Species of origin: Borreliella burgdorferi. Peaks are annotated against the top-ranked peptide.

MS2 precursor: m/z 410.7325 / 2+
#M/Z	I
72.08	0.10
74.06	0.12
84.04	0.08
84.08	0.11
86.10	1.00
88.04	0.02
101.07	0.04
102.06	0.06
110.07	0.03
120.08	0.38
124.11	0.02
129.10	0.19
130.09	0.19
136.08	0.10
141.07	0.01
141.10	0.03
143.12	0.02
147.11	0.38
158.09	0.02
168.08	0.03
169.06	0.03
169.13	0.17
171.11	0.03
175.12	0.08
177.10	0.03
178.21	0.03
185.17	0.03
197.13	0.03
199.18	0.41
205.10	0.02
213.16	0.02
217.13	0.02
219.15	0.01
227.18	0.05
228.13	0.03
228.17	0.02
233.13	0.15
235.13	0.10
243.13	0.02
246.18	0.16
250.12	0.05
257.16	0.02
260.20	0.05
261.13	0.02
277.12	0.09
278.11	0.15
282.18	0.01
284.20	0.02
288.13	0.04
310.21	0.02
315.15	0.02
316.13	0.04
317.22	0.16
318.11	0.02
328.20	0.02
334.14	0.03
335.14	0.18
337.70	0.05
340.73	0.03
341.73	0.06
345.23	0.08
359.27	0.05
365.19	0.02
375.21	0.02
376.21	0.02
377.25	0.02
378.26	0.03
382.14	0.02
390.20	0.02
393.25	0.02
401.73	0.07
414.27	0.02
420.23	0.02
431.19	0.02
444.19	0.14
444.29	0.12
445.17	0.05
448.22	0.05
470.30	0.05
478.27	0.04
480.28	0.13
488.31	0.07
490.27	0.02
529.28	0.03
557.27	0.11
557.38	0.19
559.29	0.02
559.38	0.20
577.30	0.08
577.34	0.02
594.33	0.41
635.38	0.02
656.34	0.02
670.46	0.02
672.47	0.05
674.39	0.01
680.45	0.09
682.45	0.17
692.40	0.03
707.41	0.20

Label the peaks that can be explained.
m/z 147.11: y1
m/z 246.18: y2
m/z 594.33: y5
m/z 707.41: y6
m/z 390.20: b3
m/z 129.10: y1-H2O
m/z 130.09: y1-NH3
m/z 228.17: y2-H2O
m/z 577.30: y5-NH3
m/z 557.27: b5-H2O
m/z 656.34: b6-H2O
m/z 401.73: p-H2O 2+
m/z 448.22: internal-YANV
m/z 72.08: V immonium
m/z 84.08: K-NH3 immonium
m/z 86.10: L/I immonium
m/z 136.08: Y immonium

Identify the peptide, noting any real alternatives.
[Acetyl]-ALYANVK, 95%

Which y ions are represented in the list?
y1, y2, y5 and y6.

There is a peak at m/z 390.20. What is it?
That peak, m/z 390.20, is b3: the first 3 residues (ALY), charge 1+.